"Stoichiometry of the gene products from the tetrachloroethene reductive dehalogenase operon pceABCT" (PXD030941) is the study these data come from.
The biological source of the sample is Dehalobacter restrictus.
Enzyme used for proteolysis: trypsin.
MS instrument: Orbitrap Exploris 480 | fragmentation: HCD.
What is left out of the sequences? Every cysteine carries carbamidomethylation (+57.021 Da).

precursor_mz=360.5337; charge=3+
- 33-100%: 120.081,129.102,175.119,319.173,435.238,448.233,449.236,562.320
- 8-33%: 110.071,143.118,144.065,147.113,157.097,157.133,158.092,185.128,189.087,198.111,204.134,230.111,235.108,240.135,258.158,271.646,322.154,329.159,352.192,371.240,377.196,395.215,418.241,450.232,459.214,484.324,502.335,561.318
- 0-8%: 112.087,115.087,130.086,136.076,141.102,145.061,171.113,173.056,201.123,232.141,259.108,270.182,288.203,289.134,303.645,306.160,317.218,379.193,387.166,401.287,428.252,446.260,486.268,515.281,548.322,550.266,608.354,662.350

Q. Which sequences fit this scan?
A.
#1 KESLGFVSGR, 99%

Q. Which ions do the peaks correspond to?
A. [(112.09, "immonium R-NH3"), (120.08, "immonium F"), (158.09, "y1-NH3"), (175.12, "y1"), (232.14, "y2"), (240.14, "b2-H2O"), (319.17, "y3"), (418.24, "y4"), (515.28, "b5"), (662.35, "b6")]

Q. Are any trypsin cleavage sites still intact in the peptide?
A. Missed after K1; count 1.

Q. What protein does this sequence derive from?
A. AAA domain-containing protein (GQ588_02575, A0A857DFM6), residues 674 to 683.

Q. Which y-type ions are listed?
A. y1, y2, y3 and y4.

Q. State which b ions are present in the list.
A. b5 and b6.